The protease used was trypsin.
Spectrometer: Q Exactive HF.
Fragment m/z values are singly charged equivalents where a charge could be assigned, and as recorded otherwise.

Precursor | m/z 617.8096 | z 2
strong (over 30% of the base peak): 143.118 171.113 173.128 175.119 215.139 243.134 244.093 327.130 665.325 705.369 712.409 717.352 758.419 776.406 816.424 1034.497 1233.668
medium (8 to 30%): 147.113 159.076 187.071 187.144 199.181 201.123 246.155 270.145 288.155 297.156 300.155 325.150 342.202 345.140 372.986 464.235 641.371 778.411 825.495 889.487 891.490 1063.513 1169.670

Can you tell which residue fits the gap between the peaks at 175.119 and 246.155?
Gap of 71.036 observed, consistent with residue mass 71.037 for alanine (A).

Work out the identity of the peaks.
y1 at 175.119, y2 at 246.155, y6 at 717.352, y7 at 816.424, y9 at 1034.497, b2 at 201.123, b3 at 288.155, b3-H2O at 270.145, a2 at 173.128

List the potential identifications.
SLSMVDLQDAR
Chance of being right: 99%

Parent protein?
Disabled homolog 2-interacting protein (Dab2ip, Q3UHC7), residues 745 to 755.

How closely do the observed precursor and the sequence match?
The deviation from the calculated m/z of 617.8084 is +1.9 ppm.